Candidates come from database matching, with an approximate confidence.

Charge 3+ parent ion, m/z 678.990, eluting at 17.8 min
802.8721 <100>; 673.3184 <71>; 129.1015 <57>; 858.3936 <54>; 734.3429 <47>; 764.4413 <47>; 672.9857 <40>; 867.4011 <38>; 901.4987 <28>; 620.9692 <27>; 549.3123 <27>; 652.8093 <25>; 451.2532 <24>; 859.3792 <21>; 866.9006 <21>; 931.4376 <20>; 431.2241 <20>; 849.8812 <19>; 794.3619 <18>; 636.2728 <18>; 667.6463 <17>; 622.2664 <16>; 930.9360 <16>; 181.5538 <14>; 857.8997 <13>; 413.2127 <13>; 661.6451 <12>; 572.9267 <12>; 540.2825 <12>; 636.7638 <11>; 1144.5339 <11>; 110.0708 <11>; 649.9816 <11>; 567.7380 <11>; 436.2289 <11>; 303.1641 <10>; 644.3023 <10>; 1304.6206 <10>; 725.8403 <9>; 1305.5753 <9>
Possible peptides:
1. SSKQHYNC(+57.02)EHSKINFR [0.99]
Modifications: carbamidomethylation on C8 | Share of listed intensity explained: 75% | Bond coverage: 11 of 15 | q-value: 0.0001 | Species: Homo sapiens | Neutral mass: 2033.948 Da | Order not fixed by the main ion series: N7-E9, S11-K12, N14-F15
What each peak is:
802.8721 <100> y12^2; 673.3184 <71> precursor-17^3; 129.1015 <57> ?; 858.3936 <54> y13-17^2; 734.3429 <47> y11^2; 764.4413 <47> y6; 672.9857 <40> precursor-18^3; 867.4011 <38> y13^2 iso1; 901.4987 <28> y7; 620.9692 <27> y14^3; 549.3123 <27> y4; 652.8093 <25> y10^2; 451.2532 <24> y7^2; 859.3792 <21> ?; 866.9006 <21> y13^2; 931.4376 <20> b15^2 iso1; 431.2241 <20> b4; 849.8812 <19> ?; 794.3619 <18> y12-17^2; 636.2728 <18> ?; 667.6463 <17> ?; 622.2664 <16> ?; 930.9360 <16> b15^2; 181.5538 <14> ?; 857.8997 <13> y13-18^2; 413.2127 <13> b4-18; 661.6451 <12> ?; 572.9267 <12> ?; 540.2825 <12> ?; 636.7638 <11> ?; 1144.5339 <11> ?; 110.0708 <11> imm(H); 649.9816 <11> y15^3; 567.7380 <11> b9^2; 436.2289 <11> y3; 303.1641 <10> b3; 644.3023 <10> y10-17^2; 1304.6206 <10> y10; 725.8403 <9> ?; 1305.5753 <9> ?

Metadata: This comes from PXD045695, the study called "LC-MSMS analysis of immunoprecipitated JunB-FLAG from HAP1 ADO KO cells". Source species: Homo sapiens. Conditions of this sample: strain: HAP1; material: cells; genotype: ADO knockout, transfected with JUNB-FLAG plasmid; health: chronic myelogenous leukemia derived cell line; treatment: non-targeting control siRNA; dose: 25 nM siRNA; medium: IMDM; extract: JUNB-FLAG immunoprecipitation (Flag-Trap), Arg-C digest. MS/MS on Orbitrap Eclipse, fragmentation by HCD.